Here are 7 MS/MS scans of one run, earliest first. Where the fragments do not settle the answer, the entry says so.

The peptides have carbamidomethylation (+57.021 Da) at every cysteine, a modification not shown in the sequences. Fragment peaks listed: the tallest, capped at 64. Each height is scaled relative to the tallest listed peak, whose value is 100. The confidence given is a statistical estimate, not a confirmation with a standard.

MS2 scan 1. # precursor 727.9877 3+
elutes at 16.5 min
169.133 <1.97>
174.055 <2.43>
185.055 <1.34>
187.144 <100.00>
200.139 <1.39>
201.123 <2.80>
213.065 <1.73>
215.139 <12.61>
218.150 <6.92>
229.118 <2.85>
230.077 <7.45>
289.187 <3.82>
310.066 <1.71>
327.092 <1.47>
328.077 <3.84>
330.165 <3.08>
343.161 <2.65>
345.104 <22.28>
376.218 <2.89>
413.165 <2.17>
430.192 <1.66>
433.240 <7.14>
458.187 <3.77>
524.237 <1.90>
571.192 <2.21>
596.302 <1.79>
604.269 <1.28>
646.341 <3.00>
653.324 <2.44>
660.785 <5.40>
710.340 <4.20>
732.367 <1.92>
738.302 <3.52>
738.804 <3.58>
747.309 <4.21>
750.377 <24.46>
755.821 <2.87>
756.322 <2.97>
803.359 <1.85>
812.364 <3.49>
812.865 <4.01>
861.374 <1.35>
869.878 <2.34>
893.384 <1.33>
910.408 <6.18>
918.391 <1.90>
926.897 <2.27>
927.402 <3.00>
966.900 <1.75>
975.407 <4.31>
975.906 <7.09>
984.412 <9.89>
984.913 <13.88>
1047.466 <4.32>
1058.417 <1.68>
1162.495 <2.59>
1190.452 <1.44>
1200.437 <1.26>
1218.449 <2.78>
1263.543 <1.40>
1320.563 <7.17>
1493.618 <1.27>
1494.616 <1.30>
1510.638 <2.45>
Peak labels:
mz,ion
187.144,a2
200.139,y2-H2O
201.123,y2-NH3
215.139,b2
218.150,y2
229.118,internal ID
230.077,internal DN
289.187,y3
330.165,b3
343.161,internal IDN
345.104,internal DND
376.218,y4
433.240,y5
458.187,internal IDND
524.237,y10^2+
596.302,y6
653.324,y7
660.785,y13^2+
732.367,y8-H2O
747.309,y14-NH3^2+
750.377,y8
755.821,y14^2+
756.322,y14^2+ iso1
803.359,y15-H2O^2+
812.364,y15^2+
812.865,y15^2+ iso1
869.878,y16^2+
893.384,y9-NH3
910.408,y9
918.391,y17-NH3^2+
926.897,y17^2+
927.402,y17^2+ iso1
975.407,y18-H2O^2+
975.906,y18-NH3^2+
984.412,y18^2+
984.913,y18^2+ iso1
1047.466,y10
1162.495,y11
1263.543,y12
1320.563,y13
1493.618,y14-NH3
1494.616,y14-NH3 iso1
1510.638,y14
Assignment: TIDNDLW(+3.99)GTDHCPGYGSAAK (90%)
Backbone bonds with an ion: 17 of 19
From protein: Pyrophosphate--fructose 6-phosphate 1-phosphotransferase (pfp, A3DCA6)
Neutral mass: 2180.941 Da
Order taken from the database: T1-I2, A19-K20

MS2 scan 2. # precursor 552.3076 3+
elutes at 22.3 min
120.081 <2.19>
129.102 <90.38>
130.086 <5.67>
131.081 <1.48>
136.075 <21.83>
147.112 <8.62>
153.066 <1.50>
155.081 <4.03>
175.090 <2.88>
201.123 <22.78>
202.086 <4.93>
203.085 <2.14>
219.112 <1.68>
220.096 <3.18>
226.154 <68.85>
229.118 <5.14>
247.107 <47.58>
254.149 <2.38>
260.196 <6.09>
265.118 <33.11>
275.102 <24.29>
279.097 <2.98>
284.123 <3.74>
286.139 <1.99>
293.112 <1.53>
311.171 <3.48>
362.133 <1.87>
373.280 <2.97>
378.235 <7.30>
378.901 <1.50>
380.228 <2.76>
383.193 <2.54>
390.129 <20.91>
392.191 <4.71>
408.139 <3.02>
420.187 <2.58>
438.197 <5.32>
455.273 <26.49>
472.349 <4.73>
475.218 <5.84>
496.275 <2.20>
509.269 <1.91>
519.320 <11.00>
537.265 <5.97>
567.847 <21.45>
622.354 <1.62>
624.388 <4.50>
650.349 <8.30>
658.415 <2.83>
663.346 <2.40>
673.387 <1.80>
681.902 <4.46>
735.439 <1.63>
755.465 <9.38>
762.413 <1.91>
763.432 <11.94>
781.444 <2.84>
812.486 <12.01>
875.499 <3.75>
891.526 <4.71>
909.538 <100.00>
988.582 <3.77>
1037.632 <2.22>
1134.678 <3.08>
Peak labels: no ion series assigned
Assignment: unknown
Neutral mass: 1653.901 Da

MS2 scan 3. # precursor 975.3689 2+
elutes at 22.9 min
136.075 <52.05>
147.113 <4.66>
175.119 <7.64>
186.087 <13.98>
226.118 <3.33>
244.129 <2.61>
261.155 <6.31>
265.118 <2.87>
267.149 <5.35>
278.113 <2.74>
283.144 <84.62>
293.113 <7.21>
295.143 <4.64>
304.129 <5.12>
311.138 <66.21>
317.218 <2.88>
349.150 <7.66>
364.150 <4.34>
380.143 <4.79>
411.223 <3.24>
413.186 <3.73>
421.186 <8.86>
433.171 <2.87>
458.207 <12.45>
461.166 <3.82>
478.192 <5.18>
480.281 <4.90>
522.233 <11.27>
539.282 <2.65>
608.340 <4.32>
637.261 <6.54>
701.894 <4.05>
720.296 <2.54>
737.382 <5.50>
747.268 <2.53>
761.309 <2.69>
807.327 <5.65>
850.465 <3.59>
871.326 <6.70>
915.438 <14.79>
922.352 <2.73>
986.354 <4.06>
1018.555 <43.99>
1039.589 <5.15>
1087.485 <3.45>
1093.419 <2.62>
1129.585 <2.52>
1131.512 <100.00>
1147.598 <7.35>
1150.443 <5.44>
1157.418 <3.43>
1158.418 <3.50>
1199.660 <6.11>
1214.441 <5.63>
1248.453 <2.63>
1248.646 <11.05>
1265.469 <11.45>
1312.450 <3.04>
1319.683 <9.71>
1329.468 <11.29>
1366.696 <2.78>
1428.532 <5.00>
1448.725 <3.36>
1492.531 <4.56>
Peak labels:
mz,ion
136.075,imm Y
147.113,y1
244.129,y2-NH3
261.155,y2
267.149,internal FF-CO
283.144,a2
295.143,internal FF
311.138,b2
421.186,y3
458.207,b3
522.233,y4
637.261,y5
720.296,y6-CH4SO
807.327,y7-CH4SO
871.326,y7
922.352,y8-CH4SO
986.354,y8
1093.419,y10-CH4SO
1150.443,y11-CH4SO
1157.418,y10
1158.418,y10 iso1
1214.441,y11
1265.469,y12-CH4SO
1312.450,y12-NH3
1329.468,y12
1428.532,y13-CH4SO
1492.531,y13
Assignment: YFFYN(+0.98)GGNDSM(+15.99)DTCNK (99%)
Backbone bonds with an ion: 12 of 15
Neutral mass: 1948.723 Da
Order taken from the database: Y1-F2, G7-N8, S10-M11

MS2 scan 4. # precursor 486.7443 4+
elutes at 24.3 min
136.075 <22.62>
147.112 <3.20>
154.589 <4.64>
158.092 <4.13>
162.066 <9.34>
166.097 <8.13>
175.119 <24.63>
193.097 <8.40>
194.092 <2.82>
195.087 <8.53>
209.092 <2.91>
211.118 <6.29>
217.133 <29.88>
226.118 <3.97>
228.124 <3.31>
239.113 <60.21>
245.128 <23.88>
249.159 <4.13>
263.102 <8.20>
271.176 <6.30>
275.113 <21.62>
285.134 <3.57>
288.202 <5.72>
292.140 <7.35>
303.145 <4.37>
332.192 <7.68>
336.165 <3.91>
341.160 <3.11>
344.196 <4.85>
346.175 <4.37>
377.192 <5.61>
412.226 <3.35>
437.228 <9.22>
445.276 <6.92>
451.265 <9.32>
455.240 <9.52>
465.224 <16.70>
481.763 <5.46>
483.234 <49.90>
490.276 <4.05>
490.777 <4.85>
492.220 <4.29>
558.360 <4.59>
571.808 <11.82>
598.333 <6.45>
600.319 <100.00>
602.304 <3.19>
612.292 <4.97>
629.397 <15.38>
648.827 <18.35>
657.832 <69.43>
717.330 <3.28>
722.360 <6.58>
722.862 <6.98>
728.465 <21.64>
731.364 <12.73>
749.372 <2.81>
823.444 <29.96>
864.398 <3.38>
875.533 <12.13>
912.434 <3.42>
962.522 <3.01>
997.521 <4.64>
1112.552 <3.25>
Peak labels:
mz,ion
136.075,imm Y
158.092,y1-NH3
175.119,y1
211.118,a2
217.133,internal PF-CO
226.118,internal PQ
239.113,b2
245.128,internal PF
263.102,internal FN(+0.98)
271.176,y2-NH3
288.202,y2
336.165,b3
346.175,internal TPF
377.192,internal GYR
412.226,y6^2+
451.265,y3
455.240,a4
465.224,b4-H2O
481.763,y7-NH3^2+
483.234,b4
490.276,y7^2+
490.777,y7^2+ iso1
492.220,internal N(+0.98)GYR
571.808,y8^2+
598.333,y4
600.319,y9^2+
612.292,b5-H2O
657.832,y10^2+
731.364,y11^2+
823.444,y6
962.522,y7-NH3
Assignment: HTPFFN(+0.98)GYRPQFYIR (90%)
Backbone bonds with an ion: 12 of 14
From protein: Elongation factor Tu (tuf, B5Y989)
Neutral mass: 1942.948 Da
Order taken from the database: H1-T2, P10-Q11

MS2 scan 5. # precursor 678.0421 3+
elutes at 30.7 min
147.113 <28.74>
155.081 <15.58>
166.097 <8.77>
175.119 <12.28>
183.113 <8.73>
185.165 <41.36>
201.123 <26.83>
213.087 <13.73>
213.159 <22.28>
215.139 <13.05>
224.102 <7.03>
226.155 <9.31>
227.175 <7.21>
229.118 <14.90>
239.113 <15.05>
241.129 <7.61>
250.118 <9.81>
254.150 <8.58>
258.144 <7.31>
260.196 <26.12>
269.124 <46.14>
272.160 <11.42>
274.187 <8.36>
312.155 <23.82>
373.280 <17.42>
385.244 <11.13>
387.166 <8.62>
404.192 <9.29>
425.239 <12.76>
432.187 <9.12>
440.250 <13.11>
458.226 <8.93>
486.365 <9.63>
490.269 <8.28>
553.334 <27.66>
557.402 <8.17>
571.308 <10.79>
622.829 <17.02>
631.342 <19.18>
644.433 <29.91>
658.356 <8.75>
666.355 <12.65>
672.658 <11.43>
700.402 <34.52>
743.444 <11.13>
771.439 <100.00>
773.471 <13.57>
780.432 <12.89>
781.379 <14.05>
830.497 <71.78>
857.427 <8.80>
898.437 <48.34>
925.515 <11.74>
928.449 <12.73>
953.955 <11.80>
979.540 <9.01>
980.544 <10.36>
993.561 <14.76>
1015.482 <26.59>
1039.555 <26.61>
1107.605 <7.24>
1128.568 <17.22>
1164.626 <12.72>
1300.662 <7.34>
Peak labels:
mz,ion
147.113,y1
155.081,internal PG
185.165,internal VI-CO
213.087,internal PD
213.159,internal VI
226.155,b2
227.175,internal LL
254.150,internal SAL-H2O
260.196,y2
269.124,internal PGN
272.160,internal SAL
312.155,internal PDV
373.280,y3
385.244,internal SALL
425.239,internal PDVI
432.187,internal PGNY
440.250,b4
486.365,y4
553.334,b5
557.402,y5
622.829,y12-NH3^2+
631.342,y12^2+
644.433,y6
700.402,b6
743.444,a7
771.439,b7
773.471,y7
830.497,y8
925.515,b9
993.561,y9
1039.555,b10
1107.605,y10
1164.626,y11
Assignment: KPDVIFAPGNYGESALLIK (99%)
Backbone bonds with an ion: 16 of 18
From protein: Extracellular ligand-binding receptor (TEPIRE1_1743, U4QJA4)
Neutral mass: 2031.104 Da
Order taken from the database: K1-P2, D3-V4

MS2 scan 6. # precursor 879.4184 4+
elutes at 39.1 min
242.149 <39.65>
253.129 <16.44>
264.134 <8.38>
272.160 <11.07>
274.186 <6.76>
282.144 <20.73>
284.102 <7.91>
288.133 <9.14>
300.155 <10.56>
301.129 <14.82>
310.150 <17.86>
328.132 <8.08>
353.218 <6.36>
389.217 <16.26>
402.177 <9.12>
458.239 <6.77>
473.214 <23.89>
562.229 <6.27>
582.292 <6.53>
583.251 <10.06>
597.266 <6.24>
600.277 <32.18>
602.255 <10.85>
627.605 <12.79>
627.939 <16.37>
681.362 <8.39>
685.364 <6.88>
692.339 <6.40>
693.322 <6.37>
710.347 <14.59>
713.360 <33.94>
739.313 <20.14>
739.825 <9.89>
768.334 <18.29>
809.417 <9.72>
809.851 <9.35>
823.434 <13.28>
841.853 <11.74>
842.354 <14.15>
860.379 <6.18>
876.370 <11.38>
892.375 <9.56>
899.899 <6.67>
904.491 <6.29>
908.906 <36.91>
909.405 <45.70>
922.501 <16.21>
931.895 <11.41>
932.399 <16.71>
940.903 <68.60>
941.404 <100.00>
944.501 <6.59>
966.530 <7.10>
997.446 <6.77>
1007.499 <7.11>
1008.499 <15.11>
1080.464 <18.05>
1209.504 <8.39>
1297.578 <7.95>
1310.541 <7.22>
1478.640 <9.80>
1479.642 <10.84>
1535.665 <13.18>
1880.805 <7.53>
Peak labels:
mz,ion
242.149,b2
253.129,y2
272.160,internal SAL
282.144,internal PTT-H2O
288.133,internal TW
300.155,internal PTT
301.129,internal WN
310.150,y3
389.217,b3
402.177,internal TWN
473.214,y4
600.277,internal PTTWN
602.255,y5
627.605,y17^3+
627.939,y17^3+ iso1
692.339,b6-H2O
693.322,b6-NH3
710.347,b6
713.360,internal PTTWNI
739.313,y6
739.825,y13^2+
768.334,y14^2+
809.851,y15-CH4SO^2+
823.434,b7
841.853,y15^2+
842.354,y15^2+ iso1
860.379,y16-CH4SO^2+
876.370,y7
892.375,y16^2+
904.491,b8-H2O
908.906,y17-CH4SO^2+
909.405,y17-CH4SO^2+ iso1
922.501,b8
931.895,y17-H2O^2+
932.399,y17-H2O^2+ iso1
940.903,y17^2+
941.404,y17^2+ iso1
997.446,y18^2+
1080.464,y9
1209.504,y10
1310.541,y11
1478.640,y13
1479.642,y13 iso1
1535.665,y14
1880.805,y17
Assignment: IQFYSALVPTTWNIPTM(+15.99)GPATEGFHHEYGPH (99%)
Backbone bonds with an ion: 20 of 30
From protein: Coenzyme F420 hydrogenase subunit alpha (frhA, P19496)
Neutral mass: 3513.644 Da
Order taken from the database: I1-Q2, Y4-A6, P9-N13, P19-A20, G23-F24, P30-H31

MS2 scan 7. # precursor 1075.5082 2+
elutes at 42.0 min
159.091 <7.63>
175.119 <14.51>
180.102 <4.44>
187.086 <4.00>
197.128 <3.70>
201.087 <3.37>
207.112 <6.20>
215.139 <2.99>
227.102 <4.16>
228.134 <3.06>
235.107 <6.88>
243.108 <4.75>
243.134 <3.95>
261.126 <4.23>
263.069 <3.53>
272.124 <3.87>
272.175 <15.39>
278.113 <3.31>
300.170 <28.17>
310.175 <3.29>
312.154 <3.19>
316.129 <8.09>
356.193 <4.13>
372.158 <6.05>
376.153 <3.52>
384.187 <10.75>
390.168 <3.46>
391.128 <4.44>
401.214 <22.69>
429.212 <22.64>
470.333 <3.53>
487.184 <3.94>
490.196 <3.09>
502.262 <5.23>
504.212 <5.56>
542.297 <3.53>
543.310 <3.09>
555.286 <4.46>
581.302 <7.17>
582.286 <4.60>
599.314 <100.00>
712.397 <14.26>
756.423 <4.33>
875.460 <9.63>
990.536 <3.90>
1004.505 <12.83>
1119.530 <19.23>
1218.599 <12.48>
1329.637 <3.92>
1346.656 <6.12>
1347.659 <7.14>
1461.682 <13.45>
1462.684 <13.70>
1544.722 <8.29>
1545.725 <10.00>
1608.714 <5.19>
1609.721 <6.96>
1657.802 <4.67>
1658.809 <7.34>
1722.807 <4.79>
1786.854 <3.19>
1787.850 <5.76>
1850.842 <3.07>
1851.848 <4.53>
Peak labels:
mz,ion
159.091,imm W
175.119,y1
215.139,internal EL-CO
227.102,internal PE
228.134,internal QV
243.134,internal EL
261.126,internal LM(+15.99)
272.175,a2
300.170,b2
316.129,internal WE
372.158,internal ELM(+15.99)-H2O
384.187,y3-NH3
390.168,internal ELM(+15.99)
401.214,y3
429.212,b3
502.262,y4
504.212,internal M(+15.99)EQV
542.297,b4
581.302,y5-H2O
582.286,y5-NH3
599.314,y5
712.397,y6
875.460,y7
1461.682,y12
1462.684,y12 iso1
1544.722,y13-CH4SO
1545.725,y13-CH4SO iso1
1608.714,y13
1609.721,y13 iso1
1657.802,y14-CH4SO
1658.809,y14-CH4SO iso1
1786.854,y15-CH4SO
1787.850,y15-CH4SO iso1
1850.842,y15
1851.848,y15 iso1
Assignment: IWELM(+15.99)EQVDN(+0.98)YIPTPER (50%); else IWELM(+15.99)EQ(+0.98)VDNYIPTPER (45%)
From protein: Elongation factor Tu (tufA, F4LRF2)
Neutral mass: 2149.002 Da

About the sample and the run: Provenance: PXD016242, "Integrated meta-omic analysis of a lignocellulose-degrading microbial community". Conditions of this sample: organism: SEM1b microbial consortium (Ruminiclostridium thermocellum, Coprothermobacter proteolyticus, Methanothermobacter thermautotrophicus and others); material: cells from culture; medium: spruce cellulose medium; time: 18 h. Cleavage enzyme: trypsin. Instrument = Q Exactive; fragmentation = HCD.